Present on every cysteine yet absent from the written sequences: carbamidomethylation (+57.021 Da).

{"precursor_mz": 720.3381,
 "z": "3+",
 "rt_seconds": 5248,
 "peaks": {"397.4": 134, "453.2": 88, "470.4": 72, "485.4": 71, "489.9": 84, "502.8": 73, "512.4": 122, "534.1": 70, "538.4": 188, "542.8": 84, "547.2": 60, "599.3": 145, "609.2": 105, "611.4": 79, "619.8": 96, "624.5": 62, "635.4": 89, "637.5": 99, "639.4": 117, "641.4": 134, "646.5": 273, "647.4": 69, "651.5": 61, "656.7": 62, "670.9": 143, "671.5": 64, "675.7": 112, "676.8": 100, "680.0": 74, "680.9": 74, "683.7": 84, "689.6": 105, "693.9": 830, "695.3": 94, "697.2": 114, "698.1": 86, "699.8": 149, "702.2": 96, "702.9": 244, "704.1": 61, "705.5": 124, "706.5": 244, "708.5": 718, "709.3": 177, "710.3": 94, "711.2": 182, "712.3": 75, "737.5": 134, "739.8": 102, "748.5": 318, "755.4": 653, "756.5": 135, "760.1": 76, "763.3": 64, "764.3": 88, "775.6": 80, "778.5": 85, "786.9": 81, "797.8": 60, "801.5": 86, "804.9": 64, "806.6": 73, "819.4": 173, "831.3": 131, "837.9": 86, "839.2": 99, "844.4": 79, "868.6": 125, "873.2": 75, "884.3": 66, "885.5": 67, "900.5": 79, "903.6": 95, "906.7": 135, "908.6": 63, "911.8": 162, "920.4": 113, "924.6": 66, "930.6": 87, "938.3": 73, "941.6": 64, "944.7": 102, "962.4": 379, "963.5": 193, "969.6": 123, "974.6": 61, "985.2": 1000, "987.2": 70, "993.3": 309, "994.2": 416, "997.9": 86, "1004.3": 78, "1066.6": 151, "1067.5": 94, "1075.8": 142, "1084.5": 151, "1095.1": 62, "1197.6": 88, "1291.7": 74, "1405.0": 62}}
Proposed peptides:
1. TAFDEAIAE(me)LDTLNEDSYK (probable)
Mods: methylation on E9 | Theoretical neutral mass: 2157.9954 Da | Precursor error: -1.3 ppm | Intensity explained: 51% | From protein: 14-3-3 protein theta (Ywhaq, P68254) | Stretches of unproven order: T1-A2, D4-A6, S17-K19
Explained peaks: 397.4 -> y3; 485.4 -> y8 2+; 512.4 -> y4; 538.4 -> b10 2+; 542.8 -> y9 2+; 599.3 -> y10 2+; 635.4 -> b6; 637.5 -> b12-H2O 2+; 641.4 -> y5; 646.5 -> b12 2+; 670.9 -> y11 2+; 693.9 -> b13-H2O 2+; 702.9 -> b13 2+; 706.5 -> y12 2+; 737.5 -> y6-H2O; 748.5 -> b7; 755.4 -> y6; 756.5 -> y6 M+1; 760.1 -> b14 2+; 801.5 -> b8-H2O; 819.4 -> b8; 868.6 -> y7; 920.4 -> y16 2+; 962.4 -> b9; 963.5 -> b9 M+1; 969.6 -> y8; 985.2 -> y17-H2O 2+; 994.2 -> y17 2+; 1075.8 -> b10; 1084.5 -> y9; 1197.6 -> y10; 1291.7 -> b12

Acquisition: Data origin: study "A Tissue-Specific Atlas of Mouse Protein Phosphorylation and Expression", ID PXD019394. organism=Mus musculus. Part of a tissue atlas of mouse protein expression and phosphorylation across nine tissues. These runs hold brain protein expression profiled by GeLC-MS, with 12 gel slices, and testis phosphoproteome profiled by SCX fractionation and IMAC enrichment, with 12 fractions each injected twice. Sample details: run type: fraction series; material: brain; extract: whole proteome, in-gel tryptic digest; fraction: 10. Protease: trypsin. The fragmentation method was CID, and the measurements were made on LTQ Orbitrap. Fragments were measured at unit resolution, so match them within 0.5 m/z.